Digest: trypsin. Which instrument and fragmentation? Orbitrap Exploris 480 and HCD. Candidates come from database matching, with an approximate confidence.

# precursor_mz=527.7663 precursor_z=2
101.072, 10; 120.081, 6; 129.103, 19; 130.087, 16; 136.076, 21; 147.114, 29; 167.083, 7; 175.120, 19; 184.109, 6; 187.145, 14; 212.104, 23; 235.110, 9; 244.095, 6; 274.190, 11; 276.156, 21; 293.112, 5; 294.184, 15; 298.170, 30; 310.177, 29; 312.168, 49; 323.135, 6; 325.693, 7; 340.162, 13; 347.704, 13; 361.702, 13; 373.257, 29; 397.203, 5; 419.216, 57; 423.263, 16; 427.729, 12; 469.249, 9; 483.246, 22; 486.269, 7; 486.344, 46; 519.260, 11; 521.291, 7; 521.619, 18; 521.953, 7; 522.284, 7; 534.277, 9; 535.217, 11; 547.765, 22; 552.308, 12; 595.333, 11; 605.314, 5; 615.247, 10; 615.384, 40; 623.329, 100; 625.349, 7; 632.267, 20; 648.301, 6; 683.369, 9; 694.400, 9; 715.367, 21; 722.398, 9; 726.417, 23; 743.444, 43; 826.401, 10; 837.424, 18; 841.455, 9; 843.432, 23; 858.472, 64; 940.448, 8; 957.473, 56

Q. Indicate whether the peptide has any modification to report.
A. Nope.

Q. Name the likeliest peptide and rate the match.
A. PNQYEIYK
Assignment confidence: high
Lower-ranked matches: nothing close

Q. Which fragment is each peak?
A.
y(1)	147.114
y(2)	310.177
y(3)	423.263
y(4)	552.308
y(5)	715.367
y(6)	843.432
y(7)	957.473
b(2)	212.104
b(3)	340.162
b(5)	632.267
y(1)-H2O	129.103
y(1)-NH3	130.087
y(6)-NH3	826.401
y(7)-NH3	940.448
b(3)-NH3	323.135
b(5)-NH3	615.247
a(2)	184.109
a(3)	312.168
int NQYE	535.217
imm Q	101.072
imm Y	136.076
Probable second peptide in the scan: TLRDHVDQEIVVR (3+, m/z 527.29): y(1) 175.120, y(2) 274.190, y(3) 373.257, b(4) 486.269, y(4) 486.344, y(5) 615.384, b(5) 623.329, b(6) 722.398, y(6) 743.444, b(7) 837.424, y(7) 858.472